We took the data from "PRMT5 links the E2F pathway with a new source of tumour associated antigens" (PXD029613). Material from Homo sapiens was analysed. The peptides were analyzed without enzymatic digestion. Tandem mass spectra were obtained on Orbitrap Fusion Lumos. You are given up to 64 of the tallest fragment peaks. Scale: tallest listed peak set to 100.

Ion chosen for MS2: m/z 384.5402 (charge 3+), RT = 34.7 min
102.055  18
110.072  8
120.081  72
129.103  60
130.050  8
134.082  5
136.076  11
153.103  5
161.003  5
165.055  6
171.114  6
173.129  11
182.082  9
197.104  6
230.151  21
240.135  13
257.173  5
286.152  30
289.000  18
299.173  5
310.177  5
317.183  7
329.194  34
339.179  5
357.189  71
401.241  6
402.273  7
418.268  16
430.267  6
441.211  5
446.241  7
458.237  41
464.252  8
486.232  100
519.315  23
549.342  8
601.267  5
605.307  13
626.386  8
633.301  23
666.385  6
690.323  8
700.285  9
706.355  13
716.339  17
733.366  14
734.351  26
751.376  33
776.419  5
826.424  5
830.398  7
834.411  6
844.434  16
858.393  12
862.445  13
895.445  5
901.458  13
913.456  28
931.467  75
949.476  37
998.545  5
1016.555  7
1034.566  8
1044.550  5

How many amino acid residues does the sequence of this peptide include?
It has 10 residues.

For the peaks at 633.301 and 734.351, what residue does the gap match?
Delta = 101.050; match: threonine (T) (residue mass 101.048).

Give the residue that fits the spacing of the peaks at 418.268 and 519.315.
The interval measures 101.047 and matches threonine (T), residue mass 101.048.

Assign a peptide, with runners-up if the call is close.
REAEFTKSIA, probability 0.99

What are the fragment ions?
102.055 immonium E, 120.081 immonium F, 230.151 internal TK, 286.152 b2, 299.173 internal TKS-H2O, 317.183 internal TKS, 329.194 a3, 339.179 b3-H2O, 357.189 b3, 401.241 y4-NH3, 418.268 y4, 430.267 internal TKSI, 458.237 a4, 464.252 internal FTKS, 486.232 b4, 519.315 y5, 605.307 a5, 633.301 b5, 666.385 y6, 706.355 a6, 716.339 b6-H2O, 734.351 b6, 844.434 b7-H2O, 862.445 b7, 931.467 b8-H2O, 949.476 b8, 1044.550 b9-H2O

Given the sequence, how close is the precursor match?
The error is +0.5 ppm relative to the theoretical m/z of 384.5400.

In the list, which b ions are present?
b2, b3, b4, b5, b6, b7 and b8.